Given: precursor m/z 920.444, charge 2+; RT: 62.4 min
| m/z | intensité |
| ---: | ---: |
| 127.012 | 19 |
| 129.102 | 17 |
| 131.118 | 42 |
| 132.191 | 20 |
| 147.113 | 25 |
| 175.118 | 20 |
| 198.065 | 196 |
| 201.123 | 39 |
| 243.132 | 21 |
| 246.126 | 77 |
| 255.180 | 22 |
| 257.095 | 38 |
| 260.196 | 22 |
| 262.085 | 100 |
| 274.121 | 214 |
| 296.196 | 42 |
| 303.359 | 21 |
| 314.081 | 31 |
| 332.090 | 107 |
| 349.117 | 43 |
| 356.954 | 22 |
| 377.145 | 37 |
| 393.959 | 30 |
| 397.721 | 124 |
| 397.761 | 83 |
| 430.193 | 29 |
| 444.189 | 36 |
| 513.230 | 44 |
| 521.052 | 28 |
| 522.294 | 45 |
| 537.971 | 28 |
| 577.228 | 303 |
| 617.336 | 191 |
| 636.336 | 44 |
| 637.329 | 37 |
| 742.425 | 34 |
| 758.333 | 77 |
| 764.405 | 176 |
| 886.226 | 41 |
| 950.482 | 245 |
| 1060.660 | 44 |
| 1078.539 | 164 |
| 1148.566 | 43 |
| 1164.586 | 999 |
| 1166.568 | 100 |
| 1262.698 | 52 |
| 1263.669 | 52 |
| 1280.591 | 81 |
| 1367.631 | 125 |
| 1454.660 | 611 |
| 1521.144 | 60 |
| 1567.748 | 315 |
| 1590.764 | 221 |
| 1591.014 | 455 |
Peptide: [Carbamidomethyl]-M[Oxidation]GSLDVPSTGSVNDFLK
Certainty: 75%
Alternative assignments: anything else (confidence 25%)
Peaks accounted for: y1 = 147.11, y2 = 260.20, y4 = 522.29, y5 = 636.34, y11 = 1164.59, b2 = 262.09, b3 = 349.12, b5 = 577.23, y1-H2O = 129.10, b4-H2O = 444.19, b5-CH4SO = 513.23, int(NDF) = 377.15, int(PSTGS) = 430.19

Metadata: Species sampled: Schistosoma mansoni. Dissected worm fragments were sonicated, denatured with RapiGest, reduced, alkylated and trypsin-digested; 700 ng of peptides per run were separated over a 90 min gradient on a Q Exactive HF in positive mode with Top16 DDA. Recorded for this sample: material: esophageal fragment of adult worm; time: adult, 45 days after mouse infection. The sample was digested using trypsin. Instrument for these spectra: Q Exactive HF.